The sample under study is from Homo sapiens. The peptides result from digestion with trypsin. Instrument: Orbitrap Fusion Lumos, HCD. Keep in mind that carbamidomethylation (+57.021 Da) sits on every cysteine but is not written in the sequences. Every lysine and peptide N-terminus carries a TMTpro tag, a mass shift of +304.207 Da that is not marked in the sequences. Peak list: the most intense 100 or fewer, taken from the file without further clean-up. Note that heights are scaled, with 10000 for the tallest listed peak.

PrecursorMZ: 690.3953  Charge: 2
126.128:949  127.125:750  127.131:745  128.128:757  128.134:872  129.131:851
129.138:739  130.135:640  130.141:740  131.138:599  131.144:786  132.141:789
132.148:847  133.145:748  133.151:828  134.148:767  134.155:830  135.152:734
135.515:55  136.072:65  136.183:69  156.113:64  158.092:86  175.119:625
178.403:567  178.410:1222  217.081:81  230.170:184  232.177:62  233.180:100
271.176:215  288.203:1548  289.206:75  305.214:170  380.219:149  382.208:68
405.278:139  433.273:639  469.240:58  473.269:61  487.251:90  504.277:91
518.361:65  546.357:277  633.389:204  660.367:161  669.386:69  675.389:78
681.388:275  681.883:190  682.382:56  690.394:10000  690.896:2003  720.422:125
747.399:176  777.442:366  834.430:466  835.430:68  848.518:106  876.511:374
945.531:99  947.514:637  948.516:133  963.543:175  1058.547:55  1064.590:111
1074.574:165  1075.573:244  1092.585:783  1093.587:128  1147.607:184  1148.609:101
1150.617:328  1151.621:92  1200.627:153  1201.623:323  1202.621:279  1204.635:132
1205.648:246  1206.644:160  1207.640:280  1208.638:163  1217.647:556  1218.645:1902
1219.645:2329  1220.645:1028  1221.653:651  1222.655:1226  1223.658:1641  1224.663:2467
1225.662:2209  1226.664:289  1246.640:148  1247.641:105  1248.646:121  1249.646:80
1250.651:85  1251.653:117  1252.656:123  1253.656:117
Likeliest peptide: QLSSGVSEIR (confidence 99%)
PTMs: only the fixed ones
Formula: C52[13C]7H103N15[15N]2O20
Error: +1.4 ppm
Backbone bonds with an ion: 9 of 9
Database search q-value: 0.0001
Protein's organism: Homo sapiens
Neutral mass: 1378.776 Da
Annotated peaks: 126.128 reporter ion | 127.125 reporter ion | 127.131 reporter ion | 128.128 reporter ion | 128.134 reporter ion | 129.131 reporter ion | 129.138 reporter ion | 130.135 reporter ion | 130.141 reporter ion | 131.138 reporter ion | 131.144 reporter ion | 132.141 reporter ion | 132.148 reporter ion | 133.145 reporter ion | 133.151 reporter ion | 134.148 reporter ion | 134.155 reporter ion | 135.152 reporter ion | 158.092 y1-NH3 | 175.119 y1 | 271.176 y2-NH3 | 288.203 y2 | 289.206 y2 isotope | 305.214 intact tag | 405.278 a1 | 433.273 b1 | 487.251 y4-NH3 | 504.277 y4 | 518.361 a2 | 546.357 b2 | 633.389 b3 | 660.367 y6 | 681.388 precursor-H2O++ | 690.394 precursor++ | 690.896 precursor++ isotope | 720.422 b4 | 747.399 y7 | 777.442 b5 | 834.430 y8 | 835.430 y8 isotope | 848.518 a6 | 876.511 b6 | 945.531 b7-H2O | 947.514 y9 | 948.516 y9 isotope | 963.543 b7 | 1064.590 a8 | 1074.574 b8-H2O | 1092.585 b8 | 1093.587 b8 isotope